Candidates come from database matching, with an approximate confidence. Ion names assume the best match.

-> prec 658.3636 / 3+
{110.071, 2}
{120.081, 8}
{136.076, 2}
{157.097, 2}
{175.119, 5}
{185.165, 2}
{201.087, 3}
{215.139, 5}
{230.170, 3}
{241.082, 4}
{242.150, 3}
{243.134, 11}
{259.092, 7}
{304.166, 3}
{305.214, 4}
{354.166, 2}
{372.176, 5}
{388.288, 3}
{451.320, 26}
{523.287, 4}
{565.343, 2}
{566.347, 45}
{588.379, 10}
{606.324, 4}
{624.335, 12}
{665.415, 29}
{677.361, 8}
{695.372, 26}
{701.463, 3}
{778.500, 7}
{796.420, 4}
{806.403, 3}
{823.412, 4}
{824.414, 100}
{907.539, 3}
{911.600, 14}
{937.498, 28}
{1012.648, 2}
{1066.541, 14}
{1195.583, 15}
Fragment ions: 451.320: y1 +K(tmtpro); 566.347: y2 +D; 665.415: y3 +V; 778.500: y4 +L; 907.539: y5 +E; 523.287: b2 +(tmtpro)-SM; 624.335: b3 +T; 695.372: b4 +A; 824.414: b5 +E; 937.498: b6 +L; 1066.541: b7 +E; 1195.583: b8 +E; 606.324: b3-H2O; 677.361: b4-H2O; 806.403: b5-H2O; 796.420: a5; 201.087: int(AE); 215.139: int(EL-CO); 241.082: int(EE-H2O); 243.134: int(EL); 259.092: int(EE); 354.166: int(ELE-H2O); 372.176: int(ELE); 305.214: cleaved tag
Candidates, best first:
- (tmtpro)-SMTAELEELVDK(tmtpro) [confident, 99%]
Mods: a TMTpro tag on the N-terminus and a TMTpro tag on K12 | Chemical formula: C73[13C]14H147N15[15N]4O29S | Error: +0.3 ppm | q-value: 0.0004 | Measured neutral mass: 1972.069 Da

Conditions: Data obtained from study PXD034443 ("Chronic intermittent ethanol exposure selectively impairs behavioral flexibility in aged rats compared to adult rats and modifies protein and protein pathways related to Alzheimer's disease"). This one is from Rattus norvegicus. Sample details: material: hippocampus; time: young adult (8 weeks old at start); tmt mix: ethanol gavage and water gavage rats; fraction: 19. The digesting enzyme was trypsin. Data were collected on Q Exactive HF.